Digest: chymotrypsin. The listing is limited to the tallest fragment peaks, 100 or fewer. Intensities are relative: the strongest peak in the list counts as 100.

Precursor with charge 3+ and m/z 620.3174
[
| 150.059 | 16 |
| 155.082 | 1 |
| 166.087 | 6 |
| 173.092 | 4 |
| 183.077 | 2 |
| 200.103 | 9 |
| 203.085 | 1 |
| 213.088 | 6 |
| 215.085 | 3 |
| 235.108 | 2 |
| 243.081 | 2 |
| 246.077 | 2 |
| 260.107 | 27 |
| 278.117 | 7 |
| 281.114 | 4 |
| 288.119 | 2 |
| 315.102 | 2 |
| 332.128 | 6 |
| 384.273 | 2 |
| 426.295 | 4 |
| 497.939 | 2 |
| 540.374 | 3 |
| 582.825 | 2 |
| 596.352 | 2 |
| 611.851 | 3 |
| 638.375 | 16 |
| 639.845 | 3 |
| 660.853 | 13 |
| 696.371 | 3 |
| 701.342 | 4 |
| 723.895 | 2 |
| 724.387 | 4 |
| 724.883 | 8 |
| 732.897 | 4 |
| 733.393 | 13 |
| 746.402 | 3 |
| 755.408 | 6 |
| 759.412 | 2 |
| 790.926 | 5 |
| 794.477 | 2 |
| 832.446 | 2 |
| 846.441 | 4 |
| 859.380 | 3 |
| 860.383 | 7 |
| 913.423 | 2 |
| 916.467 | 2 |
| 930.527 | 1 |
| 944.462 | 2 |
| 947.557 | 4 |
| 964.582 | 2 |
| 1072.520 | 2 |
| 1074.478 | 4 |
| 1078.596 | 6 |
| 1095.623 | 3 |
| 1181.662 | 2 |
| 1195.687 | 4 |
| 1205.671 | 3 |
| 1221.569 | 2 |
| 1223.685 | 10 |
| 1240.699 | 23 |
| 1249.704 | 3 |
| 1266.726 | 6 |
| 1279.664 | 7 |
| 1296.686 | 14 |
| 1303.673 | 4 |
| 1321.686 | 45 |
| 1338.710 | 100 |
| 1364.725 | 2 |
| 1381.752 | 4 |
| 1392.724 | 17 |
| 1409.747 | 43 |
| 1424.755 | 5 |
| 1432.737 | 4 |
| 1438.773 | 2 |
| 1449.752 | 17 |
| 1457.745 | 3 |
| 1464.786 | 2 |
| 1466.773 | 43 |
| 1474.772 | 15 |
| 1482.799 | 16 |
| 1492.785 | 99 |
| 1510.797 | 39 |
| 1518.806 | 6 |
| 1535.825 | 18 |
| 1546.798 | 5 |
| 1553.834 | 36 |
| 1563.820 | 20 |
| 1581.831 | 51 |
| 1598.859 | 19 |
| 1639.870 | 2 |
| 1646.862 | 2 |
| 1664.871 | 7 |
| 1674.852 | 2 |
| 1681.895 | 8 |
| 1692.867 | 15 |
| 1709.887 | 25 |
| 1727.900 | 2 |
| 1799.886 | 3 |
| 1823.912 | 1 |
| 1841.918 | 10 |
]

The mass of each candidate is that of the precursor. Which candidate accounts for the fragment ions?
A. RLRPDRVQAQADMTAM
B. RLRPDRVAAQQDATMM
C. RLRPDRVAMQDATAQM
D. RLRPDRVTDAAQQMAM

C, i.e. RLRPDRVAMQDATAQM.

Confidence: very strong
Labelled peaks: 150.059 y1 | 278.117 y2 | 1221.569 y11 | 426.295 b3 | 638.375 b5 | 794.477 b6 | 964.582 b8 | 1095.623 b9 | 1223.685 b10 | 1338.710 b11 | 1409.747 b12 | 1510.797 b13 | 1581.831 b14 | 1709.887 b15 | 260.107 y2-H2O | 332.128 y3-NH3 | 947.557 b8-NH3 | 1078.596 b9-NH3 | 1205.671 b10-H2O | 1321.686 b11-NH3 | 660.853 b11-H2O++ | 1392.724 b12-NH3 | 696.371 b12-H2O++ | 1492.785 b13-H2O | 1563.820 b14-H2O | 1692.867 b15-NH3 | 846.441 b15-H2O++ | 1195.687 a10 | 1381.752 a12 | 1482.799 a13 | 1553.834 a14 | 1681.895 a15 | 155.082 int AT-H2O | 173.092 int AT | 200.103 int AQ | 203.085 int AM | 213.088 int PD | 288.119 int DAT